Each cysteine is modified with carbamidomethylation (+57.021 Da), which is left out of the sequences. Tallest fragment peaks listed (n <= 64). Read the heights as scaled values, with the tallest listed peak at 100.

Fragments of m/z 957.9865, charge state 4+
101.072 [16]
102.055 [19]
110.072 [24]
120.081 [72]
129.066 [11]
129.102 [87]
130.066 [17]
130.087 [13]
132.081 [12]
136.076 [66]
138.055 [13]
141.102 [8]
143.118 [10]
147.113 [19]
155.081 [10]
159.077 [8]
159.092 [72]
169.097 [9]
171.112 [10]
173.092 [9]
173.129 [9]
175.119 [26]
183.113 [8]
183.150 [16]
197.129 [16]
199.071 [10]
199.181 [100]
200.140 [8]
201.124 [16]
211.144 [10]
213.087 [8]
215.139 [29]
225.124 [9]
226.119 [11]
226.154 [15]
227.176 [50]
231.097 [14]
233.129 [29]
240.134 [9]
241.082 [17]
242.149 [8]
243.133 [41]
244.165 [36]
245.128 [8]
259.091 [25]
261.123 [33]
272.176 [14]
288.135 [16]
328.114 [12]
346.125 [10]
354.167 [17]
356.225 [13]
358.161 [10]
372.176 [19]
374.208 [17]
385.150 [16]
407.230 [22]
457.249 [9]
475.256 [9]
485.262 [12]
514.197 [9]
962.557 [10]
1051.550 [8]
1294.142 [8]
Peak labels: 147.113 = y1 +K | 244.165 = y2 +P | 407.230 = y3 +Y | 962.557 = y7 | 1294.142 = y20++ | 227.176 = b2 +LL | 485.262 = b4 +EE | 129.102 = y1-H2O | 130.087 = y1-NH3 | 226.154 = y2-H2O | 199.181 = a2 | 328.114 = internal EDT-H2O | 346.125 = internal EDT | 354.167 = internal LEE-H2O | 358.161 = internal LED | 372.176 = internal LEE | 374.208 = internal LPY | 475.256 = internal PYLT | 101.072 = imm. Q | 102.055 = imm. E | 120.081 = imm. F | 136.076 = imm. Y | 159.092 = imm. W
Candidate peptides:
1. LLEELEDTWLPYLTPKDDEFYQQWQLKYPK, probability 0.60
2. something else, probability 0.40
Observed mass: 3827.917 Da

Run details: Species: Homo sapiens. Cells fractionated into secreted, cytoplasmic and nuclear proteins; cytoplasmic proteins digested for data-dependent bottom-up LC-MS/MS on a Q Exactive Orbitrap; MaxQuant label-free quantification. Conditions of this sample: strain: HUVEC (primary human umbilical vein endothelial cells); material: endothelial cells; extract: cytoplasmic protein fraction; treatment: untreated control; method: Q Exactive, data-dependent acquisition, label-free. Enzyme: trypsin. Peptides were fragmented with HCD.